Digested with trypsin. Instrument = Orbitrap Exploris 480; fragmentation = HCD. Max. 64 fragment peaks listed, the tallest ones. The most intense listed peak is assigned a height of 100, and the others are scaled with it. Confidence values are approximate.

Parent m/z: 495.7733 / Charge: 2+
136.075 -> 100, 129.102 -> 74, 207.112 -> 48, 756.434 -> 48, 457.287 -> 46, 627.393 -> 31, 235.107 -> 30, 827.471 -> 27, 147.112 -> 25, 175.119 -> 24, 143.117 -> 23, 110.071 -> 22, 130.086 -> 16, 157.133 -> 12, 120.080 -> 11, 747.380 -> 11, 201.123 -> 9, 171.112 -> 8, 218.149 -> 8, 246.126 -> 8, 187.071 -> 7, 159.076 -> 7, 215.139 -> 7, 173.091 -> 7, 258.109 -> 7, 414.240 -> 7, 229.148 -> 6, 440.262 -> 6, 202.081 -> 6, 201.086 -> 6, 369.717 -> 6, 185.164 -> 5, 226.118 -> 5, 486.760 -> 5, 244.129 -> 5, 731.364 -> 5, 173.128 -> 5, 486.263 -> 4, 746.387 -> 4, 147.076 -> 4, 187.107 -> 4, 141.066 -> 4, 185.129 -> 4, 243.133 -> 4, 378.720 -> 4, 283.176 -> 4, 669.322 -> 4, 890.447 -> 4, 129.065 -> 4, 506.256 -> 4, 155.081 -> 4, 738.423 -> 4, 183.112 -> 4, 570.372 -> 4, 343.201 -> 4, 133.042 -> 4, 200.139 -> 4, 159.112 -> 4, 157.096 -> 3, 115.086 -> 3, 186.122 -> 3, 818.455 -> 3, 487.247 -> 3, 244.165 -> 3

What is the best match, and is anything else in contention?
YAEGLPGKR (99%)

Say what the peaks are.
136.075,Imm-Y
143.117,GL-CO internal
155.081,PG internal
159.076,EG-CO internal
171.112,GL internal
173.091,AE-CO internal
175.119,y1
186.122,GK internal
187.071,EG internal
201.086,AE internal
207.112,a2
229.148,y4 2+
235.107,b2
258.109,AEG internal
283.176,PGK internal
369.717,y7-H2O 2+
378.720,y7 2+
414.240,y8 2+
440.262,y4-NH3
457.287,y4
570.372,y5
627.393,y6
738.423,y7-H2O
756.434,y7
827.471,y8

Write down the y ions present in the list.
y1, y4, y5, y6, y7 and y8.

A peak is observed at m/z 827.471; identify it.
The signal at m/z 827.471 is annotated y8: the last 8 residues (AEGLPGKR), charge 1+.

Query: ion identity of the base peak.
The peak at m/z 136.075 is assigned to Imm-Y, which represents the immonium ion of tyrosine.

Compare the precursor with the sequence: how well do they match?
We calculate m/z 495.7720, so the error is +2.6 ppm.